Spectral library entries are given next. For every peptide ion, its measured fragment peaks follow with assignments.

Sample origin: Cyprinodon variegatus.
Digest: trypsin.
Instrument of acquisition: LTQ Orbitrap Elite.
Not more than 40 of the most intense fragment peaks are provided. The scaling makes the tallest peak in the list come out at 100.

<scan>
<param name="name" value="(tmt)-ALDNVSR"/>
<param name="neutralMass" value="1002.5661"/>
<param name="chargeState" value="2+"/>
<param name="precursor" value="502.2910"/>
<mzs>255.248 251.248 253.242 255.261 257.255 529.319 230.170 643.361 430.306 475.263 257.268 848.458 259.275 717.530 175.119 773.519 259.262 573.376 846.444 301.208 429.302 358.265 245.125 386.260 288.196 158.093 615.366 414.291 371.240 774.411 890.465 273.213 376.276 714.434 230.078 458.236 590.288 807.570 343.162 429.089</mzs>
<intensities>100 70 63 57 49 44 44 40 39 36 36 35 30 30 29 26 26 19 15 13 12 12 11 11 11 10 9 8 8 8 8 7 7 6 6 6 6 6 6 6</intensities>
<assignment>"" "" "" "" "" "b(3)" "intact tag" "b(4)" "" "y(4)" "" "" "" "" "y(1)" "" "" "" "" "b(1)" "" "" "y(2)-NH3" "" "" "y(1)-NH3" "a(4)" "b(2)" "" "" "" "a(1)" "" "" "" "y(4)-NH3" "y(5)" "" "LDN internal" ""</assignment>
</scan>
P(correct): 98%

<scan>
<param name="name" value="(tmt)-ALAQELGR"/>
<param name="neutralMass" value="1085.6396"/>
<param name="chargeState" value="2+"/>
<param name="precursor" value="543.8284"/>
<mzs>255.249 931.530 1086.648 251.248 253.242 255.261 230.171 742.430 175.119 257.269 485.329 613.388 929.519 301.208 257.256 414.292 345.225 261.269 786.446 857.484 158.093 429.090 173.129 215.114 273.213 273.177 376.276 714.435 136.076 110.072 673.365 209.128 659.396 227.139 200.103 576.356 199.144 329.146 101.071 913.501</mzs>
<intensities>100 92 86 78 72 68 65 43 42 41 41 36 32 29 29 28 25 23 22 21 17 17 16 16 15 15 15 14 14 12 12 12 12 12 11 10 9 9 9 9</intensities>
<assignment>"" "" "p" "" "" "" "intact tag" "b(5)" "y(1)" "" "b(3)" "b(4)" "" "b(1)" "" "b(2)" "y(3)" "" "y(7)" "" "y(1)-NH3" "" "" "y(2)-NH3" "a(1)" "" "" "a(5)" "" "" "y(6)" "" "" "" "" "" "" "AQE internal" "Imm-Q" ""</assignment>
</scan>
P(correct): 99%

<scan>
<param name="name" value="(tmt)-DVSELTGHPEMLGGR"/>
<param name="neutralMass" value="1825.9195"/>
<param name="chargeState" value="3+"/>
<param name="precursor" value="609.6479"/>
<mzs>110.071 759.382 660.340 227.103 255.248 773.423 533.286 931.492 632.346 662.329 358.143 531.298 167.093 246.127 345.197 874.472 251.248 255.261 230.170 444.266 199.108 175.119 257.268 272.136 953.461 856.459 416.271 402.245 261.269 913.484 490.319 158.092 257.255 846.480 745.430 513.287 619.361 289.161 830.436 896.438</mzs>
<intensities>100 96 81 30 30 28 27 22 21 20 20 19 19 19 18 17 16 15 14 13 11 11 10 9 8 8 7 7 7 7 7 7 7 7 7 6 6 6 5 5</intensities>
<assignment>"Imm-H" "y(7)" "b(4)" "PE internal" "" "b(5)" "y(5)" "b(7)" "a(4)" "y(6)" "PEM internal" "b(3)" "" "" "b(1)" "b(6)" "" "" "intact tag" "b(2)" "PE-CO internal" "y(1)" "" "y(3)-NH3" "y(9)" "b(6)-H2O" "a(2)" "y(4)" "" "b(7)-H2O" "" "y(1)-NH3" "" "a(6)" "a(5)" "b(3)-H2O" "" "y(3)" "" "y(8)"</assignment>
</scan>
P(correct): 99%

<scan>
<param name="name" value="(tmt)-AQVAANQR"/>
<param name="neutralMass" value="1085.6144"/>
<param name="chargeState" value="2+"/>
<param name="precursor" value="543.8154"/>
<mzs>255.248 931.504 251.247 253.242 255.261 1086.622 429.266 230.170 599.371 528.334 257.268 175.119 257.255 929.492 261.269 301.207 670.409 273.212 857.458 786.421 500.340 559.295 445.767 597.392 286.151 658.363 914.477 928.497 400.194 547.293 101.070 383.167 303.178 401.270 784.451 186.153 269.125 299.171 376.275 275.147</mzs>
<intensities>100 82 80 76 71 68 57 56 46 42 36 35 33 31 30 26 25 19 19 18 16 15 15 14 13 12 11 11 11 11 11 10 9 9 8 8 7 7 7 6</intensities>
<assignment>"" "" "" "" "" "p" "b(2)" "intact tag" "b(4)" "b(3)" "" "y(1)" "" "" "" "b(1)" "b(5)" "a(1)" "" "y(7)" "a(3)" "y(5)" "" "" "y(2)-NH3" "y(6)" "" "" "y(3)-NH3" "" "Imm-Q" "" "y(2)" "a(2)" "b(6)" "" "" "QVA internal" "" ""</assignment>
</scan>
P(correct): 99%

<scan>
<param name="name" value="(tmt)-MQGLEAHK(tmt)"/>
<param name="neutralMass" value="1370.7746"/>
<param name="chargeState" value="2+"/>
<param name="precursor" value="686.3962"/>
<mzs>255.249 253.242 230.171 255.261 251.248 257.255 257.268 429.088 788.417 261.269 1216.667 1371.777 513.335 376.275 333.216 361.211 489.270 444.611 584.373 546.291 110.071 859.453 631.380 659.376 760.420 996.509 1214.659 883.515 186.154 713.416 1200.643 1045.172 1371.633 926.716 1377.578 831.456 361.025 558.170 1030.320 461.277</mzs>
<intensities>100 65 58 55 52 45 31 29 28 25 24 23 18 16 13 13 13 11 10 9 8 7 7 7 6 6 6 6 6 5 5 5 5 4 4 4 3 3 3 3</intensities>
<assignment>"" "" "intact tag" "" "" "" "" "" "b(5)" "" "" "p" "y(2)" "y(1)" "a(1)" "b(1)" "b(2)" "" "y(3)" "b(3)" "Imm-H" "b(6)" "a(4)" "b(4)" "a(5)" "b(7)" "" "y(6)" "" "y(4)" "" "" "" "" "" "a(6)" "" "" "" "a(2)"</assignment>
</scan>
P(correct): 99%